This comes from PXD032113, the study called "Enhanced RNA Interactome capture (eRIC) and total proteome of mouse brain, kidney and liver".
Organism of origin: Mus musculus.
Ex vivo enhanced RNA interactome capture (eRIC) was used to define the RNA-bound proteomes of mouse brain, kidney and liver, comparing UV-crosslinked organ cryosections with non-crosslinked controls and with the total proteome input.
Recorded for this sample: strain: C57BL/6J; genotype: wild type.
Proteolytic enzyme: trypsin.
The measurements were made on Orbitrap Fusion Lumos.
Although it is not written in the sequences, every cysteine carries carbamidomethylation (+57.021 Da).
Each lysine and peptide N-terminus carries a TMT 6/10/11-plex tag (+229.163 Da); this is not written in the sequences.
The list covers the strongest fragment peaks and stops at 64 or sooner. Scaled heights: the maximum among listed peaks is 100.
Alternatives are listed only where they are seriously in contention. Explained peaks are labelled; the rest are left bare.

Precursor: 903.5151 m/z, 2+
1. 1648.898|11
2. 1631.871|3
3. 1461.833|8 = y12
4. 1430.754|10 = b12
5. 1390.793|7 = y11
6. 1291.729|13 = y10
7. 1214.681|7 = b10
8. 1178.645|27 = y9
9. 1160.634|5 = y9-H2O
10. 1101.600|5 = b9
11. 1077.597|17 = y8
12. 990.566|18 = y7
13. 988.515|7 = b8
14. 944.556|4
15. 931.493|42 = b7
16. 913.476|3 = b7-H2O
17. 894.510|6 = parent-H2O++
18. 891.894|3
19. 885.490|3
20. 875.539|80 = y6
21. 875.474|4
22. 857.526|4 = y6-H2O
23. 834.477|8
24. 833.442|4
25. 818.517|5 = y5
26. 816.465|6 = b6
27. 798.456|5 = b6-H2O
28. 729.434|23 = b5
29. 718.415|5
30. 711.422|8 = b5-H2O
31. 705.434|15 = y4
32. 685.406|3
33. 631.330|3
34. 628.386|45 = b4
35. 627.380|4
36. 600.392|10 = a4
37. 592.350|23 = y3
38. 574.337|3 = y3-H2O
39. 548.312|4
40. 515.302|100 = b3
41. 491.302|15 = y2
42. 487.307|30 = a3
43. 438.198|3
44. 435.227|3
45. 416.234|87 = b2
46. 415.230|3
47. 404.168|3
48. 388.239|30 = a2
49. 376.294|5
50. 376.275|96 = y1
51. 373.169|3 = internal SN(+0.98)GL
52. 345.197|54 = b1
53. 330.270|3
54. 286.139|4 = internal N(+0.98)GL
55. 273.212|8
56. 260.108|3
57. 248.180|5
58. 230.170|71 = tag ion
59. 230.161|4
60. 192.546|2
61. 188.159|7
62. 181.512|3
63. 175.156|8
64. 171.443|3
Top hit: DAVITSN(+0.98)GLLTDK
Estimated confidence: confident
Formula: C73[13C]8H138N16[15N]2O27; Monoisotopic mass: 1805.0188 Da; Precursor mass error: -1.7 ppm; Backbone bonds with an ion: 12 of 12; From protein: Alpha-aminoadipic semialdehyde synthase, mitochondrial (Aass, Q99K67); Taxon: Mus musculus; Precursor neutral mass: 1805.016 Da; Order not shown by the fragments: none